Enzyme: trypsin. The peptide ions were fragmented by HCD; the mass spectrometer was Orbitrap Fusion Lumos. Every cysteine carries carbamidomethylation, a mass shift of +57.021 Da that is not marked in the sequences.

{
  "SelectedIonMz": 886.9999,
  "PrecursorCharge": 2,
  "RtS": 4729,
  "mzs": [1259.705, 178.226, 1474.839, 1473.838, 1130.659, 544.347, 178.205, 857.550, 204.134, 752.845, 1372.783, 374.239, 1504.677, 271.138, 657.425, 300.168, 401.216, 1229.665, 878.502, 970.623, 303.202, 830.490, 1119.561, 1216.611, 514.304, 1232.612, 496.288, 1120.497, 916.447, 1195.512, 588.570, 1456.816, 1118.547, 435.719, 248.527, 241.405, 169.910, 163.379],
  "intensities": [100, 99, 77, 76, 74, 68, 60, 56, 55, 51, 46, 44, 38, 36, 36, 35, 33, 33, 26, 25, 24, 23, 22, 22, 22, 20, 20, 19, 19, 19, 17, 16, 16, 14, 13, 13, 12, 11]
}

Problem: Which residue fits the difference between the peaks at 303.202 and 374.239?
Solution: Peak-to-peak difference 71.037; matches alanine (A), residue mass 71.037.

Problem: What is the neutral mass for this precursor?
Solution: 1771.985 Da, where the mass equals 2 times (m/z − 1.00728).

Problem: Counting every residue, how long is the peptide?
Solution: Number of residues: 16.

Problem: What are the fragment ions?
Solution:
204.134  y2
300.168  b2
303.202  y3
374.239  y4
401.216  b3
496.288  b4-H2O
514.304  b4
544.347  y6
657.425  y7
857.550  y9
878.502  prec-NH3²⁺
916.447  b7
970.623  y10
1130.659  y11
1229.665  b10
1259.705  y12
1372.783  y13
1456.816  y14-NH3
1473.838  y14
1474.839  y14 isotope

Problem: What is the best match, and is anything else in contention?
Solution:
* GK(gg)TIECISLIGLAVGK, 99%

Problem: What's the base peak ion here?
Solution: At m/z 1259.705 the ion is y12, which denotes the last 12 residues (ECISLIGLAVGK), charge 1+.